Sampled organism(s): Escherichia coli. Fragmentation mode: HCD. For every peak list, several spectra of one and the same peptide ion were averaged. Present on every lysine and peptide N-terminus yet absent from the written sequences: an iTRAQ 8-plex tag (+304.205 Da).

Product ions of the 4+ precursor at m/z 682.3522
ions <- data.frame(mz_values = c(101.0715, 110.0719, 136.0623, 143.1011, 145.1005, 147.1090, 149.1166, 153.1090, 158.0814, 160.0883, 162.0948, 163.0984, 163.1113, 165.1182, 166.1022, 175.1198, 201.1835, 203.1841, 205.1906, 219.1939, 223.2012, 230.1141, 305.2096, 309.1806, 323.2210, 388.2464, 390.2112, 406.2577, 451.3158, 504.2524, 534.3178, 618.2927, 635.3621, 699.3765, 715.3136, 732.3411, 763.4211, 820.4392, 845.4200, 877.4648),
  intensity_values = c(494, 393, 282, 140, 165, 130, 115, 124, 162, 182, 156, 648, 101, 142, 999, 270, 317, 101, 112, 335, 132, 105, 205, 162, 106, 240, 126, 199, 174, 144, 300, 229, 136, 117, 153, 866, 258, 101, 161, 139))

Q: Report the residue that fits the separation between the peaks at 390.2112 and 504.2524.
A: The step is 114.0412; asparagine (N) has residue mass 114.0429 and matches it.

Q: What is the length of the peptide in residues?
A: 20 residues in total.

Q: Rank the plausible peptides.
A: TQTQLQQQHLENQINNNSQR (prob. 99%)

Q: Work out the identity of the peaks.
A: {"101.0715": "imm. Q", "110.0719": "imm. H", "175.1198": "y1", "305.2096": "whole tag", "390.2112": "y3", "406.2577": "b1", "504.2524": "y4", "534.3178": "b2", "618.2927": "y5", "635.3621": "b3", "699.3765": "b9++", "715.3136": "y6-NH3", "732.3411": "y6", "763.4211": "b4", "820.4392": "b11++", "845.4200": "y7", "877.4648": "b12++"}

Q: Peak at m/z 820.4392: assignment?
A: Assignment for m/z 820.4392: b11++, i.e. the first 11 residues (TQTQLQQQHLE), charge 2+.

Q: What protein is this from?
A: Uncharacterized protein YhhA (yhhA, P0ADX7), residues 60 to 79.